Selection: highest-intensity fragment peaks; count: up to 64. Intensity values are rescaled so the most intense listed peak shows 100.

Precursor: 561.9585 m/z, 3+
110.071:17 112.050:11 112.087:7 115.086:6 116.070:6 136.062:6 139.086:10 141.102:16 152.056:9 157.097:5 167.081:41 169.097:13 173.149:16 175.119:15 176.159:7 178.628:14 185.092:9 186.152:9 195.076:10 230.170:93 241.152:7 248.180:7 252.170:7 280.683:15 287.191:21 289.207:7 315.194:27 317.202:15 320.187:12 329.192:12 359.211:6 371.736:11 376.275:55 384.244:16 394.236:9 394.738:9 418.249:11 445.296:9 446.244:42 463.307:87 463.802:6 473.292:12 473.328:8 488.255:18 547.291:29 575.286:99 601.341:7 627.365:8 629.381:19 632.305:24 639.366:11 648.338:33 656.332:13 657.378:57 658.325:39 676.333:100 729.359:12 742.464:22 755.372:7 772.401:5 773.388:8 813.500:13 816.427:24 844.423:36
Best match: (tmt)-SEETPAIS(ph)PSK(tmt), probability 99%
Modified residues: a TMT 6/10/11-plex tag on the N-terminus, phosphorylation on S8 and a TMT 6/10/11-plex tag on K11
Molecular formula: C64[13C]8H121N14[15N]2O27P
Monoisotopic mass: 1682.8534 Da
Precursor error: +0.2 ppm
Intensity explained: 67%
Backbone bonds with an ion: 9 of 10
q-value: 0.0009
Observed mass: 1682.854 Da
Cleavage: one end was not made by the enzyme
Residues whose order the peaks leave open: I7-S8
Assigned peaks:
ion	m/z
PA-CO internal	141.102
PS-CO internal	157.097
PS-H2O internal	167.081
PA internal	169.097
PS internal	185.092
tag ion	230.170
y3^2+	280.683
a1	289.207
y4-H3PO4^2+	315.194
b1	317.202
y5-H3PO4^2+	371.736
y1	376.275
a2	418.249
y2-H2O	445.296
b2	446.244
y2	463.307
a3	547.291
b3	575.286
y4-H3PO4	629.381
a4	648.338
b4-H2O	658.325
b4	676.333
y5-H3PO4	742.464
b5-H2O	755.372
b5	773.388
y6-H3PO4	813.500
a6	816.427
b6	844.423

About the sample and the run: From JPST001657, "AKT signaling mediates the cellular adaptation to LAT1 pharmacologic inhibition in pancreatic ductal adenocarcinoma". The sample analysed here came from Homo sapiens. Digestion: trypsin. The measurements were made on Q Exactive.